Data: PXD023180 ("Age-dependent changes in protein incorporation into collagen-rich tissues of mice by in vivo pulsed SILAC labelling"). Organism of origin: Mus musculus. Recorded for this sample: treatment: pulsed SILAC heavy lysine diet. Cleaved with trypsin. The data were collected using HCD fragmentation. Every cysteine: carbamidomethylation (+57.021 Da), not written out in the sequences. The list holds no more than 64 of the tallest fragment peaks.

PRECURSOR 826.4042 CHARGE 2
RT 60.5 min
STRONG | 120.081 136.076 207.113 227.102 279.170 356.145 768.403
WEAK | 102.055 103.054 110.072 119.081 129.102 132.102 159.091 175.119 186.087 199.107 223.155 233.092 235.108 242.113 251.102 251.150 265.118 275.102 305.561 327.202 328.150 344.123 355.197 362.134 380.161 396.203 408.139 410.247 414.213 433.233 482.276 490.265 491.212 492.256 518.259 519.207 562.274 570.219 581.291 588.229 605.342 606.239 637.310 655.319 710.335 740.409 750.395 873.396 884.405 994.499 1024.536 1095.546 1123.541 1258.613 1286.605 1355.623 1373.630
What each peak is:
  132.102 y1+
  279.170 y2+
  884.405 y7+
  251.150 b2+
  414.213 b3+
  655.319 b6+
  768.403 b7+
  433.233 b8++
  994.499 b9+
  1123.541 b10+
  562.274 b10++
  1286.605 b11+
  1373.630 b12+
  396.203 b3-H2O+
  637.310 b6-H2O+
  750.395 b7-H2O+
  1355.623 b12-H2O+
  223.155 a2+
  740.409 a7+
  1095.546 a10+
  1258.613 a11+
  199.107 int(PE-CO)
  207.113 int(SF-CO)
  227.102 int(PE)
  233.092 int(YS-H2O)
  235.108 int(SF)
  242.113 int(PSG)
  251.102 int(YS)
  355.197 int(PSGL)
  356.145 int(PEE)
  519.207 int(PEEY)
  581.291 int(PSGLPE)
  606.239 int(PEEYS)
  102.055 E immonium
  110.072 H immonium
  120.081 F immonium
  136.076 Y immonium
Proposed peptides:
- HLYPSGLPEEYSFL, 0.99
Modified residues: none; Molecular formula: C79H110N16O23; Calculated monoisotopic mass: 1650.7930 Da; Mass error: +0.5 ppm; Explained intensity: 84%; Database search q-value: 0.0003; From protein: Collagen alpha-1(IX) chain (Col9a1, Q05722); Taxon: Mus musculus; Measured neutral mass: 1650.794 Da; Specificity: one end was not made by the enzyme; Residues the ladder does not order: H1-L2, P4-G6